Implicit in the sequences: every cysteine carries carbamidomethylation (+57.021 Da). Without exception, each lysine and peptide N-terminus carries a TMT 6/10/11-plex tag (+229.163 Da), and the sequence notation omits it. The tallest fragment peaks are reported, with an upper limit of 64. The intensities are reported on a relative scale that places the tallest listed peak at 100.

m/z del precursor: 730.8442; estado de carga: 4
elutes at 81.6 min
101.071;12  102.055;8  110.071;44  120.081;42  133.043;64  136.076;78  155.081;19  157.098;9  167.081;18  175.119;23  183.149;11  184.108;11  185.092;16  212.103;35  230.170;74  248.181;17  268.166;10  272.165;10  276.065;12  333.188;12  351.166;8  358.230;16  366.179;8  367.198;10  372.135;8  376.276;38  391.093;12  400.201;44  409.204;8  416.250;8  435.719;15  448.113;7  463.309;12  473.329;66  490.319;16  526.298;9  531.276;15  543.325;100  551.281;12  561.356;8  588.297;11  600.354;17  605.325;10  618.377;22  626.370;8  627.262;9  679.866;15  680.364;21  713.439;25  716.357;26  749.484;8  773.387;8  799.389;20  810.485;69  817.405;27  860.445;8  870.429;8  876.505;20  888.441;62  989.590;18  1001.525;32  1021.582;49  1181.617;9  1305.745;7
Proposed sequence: WDGQTAICDDGAGYCPNPGIPIGTR, probability 99%
Backbone bonds with an ion: 13 of 24; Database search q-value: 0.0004; Taxon: Canis lupus
Labelled peaks: 175.12: y_1 | 333.19: y_3 | 543.33: y_5 | 272.17: y_5 2+ | 810.49: y_8 | 1021.58: y_10 | 1181.62: y_11 | 416.25: b_1 | 531.28: b_2 | 588.30: b_3 | 716.36: b_4 | 817.41: b_5 | 888.44: b_6 | 1001.53: b_7 | 526.30: y_5-NH3 | 799.39: b_5-H2O | 870.43: b_6-H2O | 860.45: a_6 | 155.08: int PG | 184.11: int PN-CO | 212.10: int PN | 268.17: int PGI | 276.07: int CD | 366.18: int PNPG | 372.14: int CPN | 391.09: int CDD | 448.11: int CDDG | 101.07: imm. Q | 133.04: imm. C(cam) | 136.08: imm. Y | 230.17: whole tag

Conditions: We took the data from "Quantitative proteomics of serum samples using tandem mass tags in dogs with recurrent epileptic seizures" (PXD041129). organism=Canis lupus. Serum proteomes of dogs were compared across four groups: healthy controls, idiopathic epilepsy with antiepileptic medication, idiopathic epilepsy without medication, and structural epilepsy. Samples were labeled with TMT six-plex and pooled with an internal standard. enzyme=trypsin. Acquisition instrument: Q Exactive.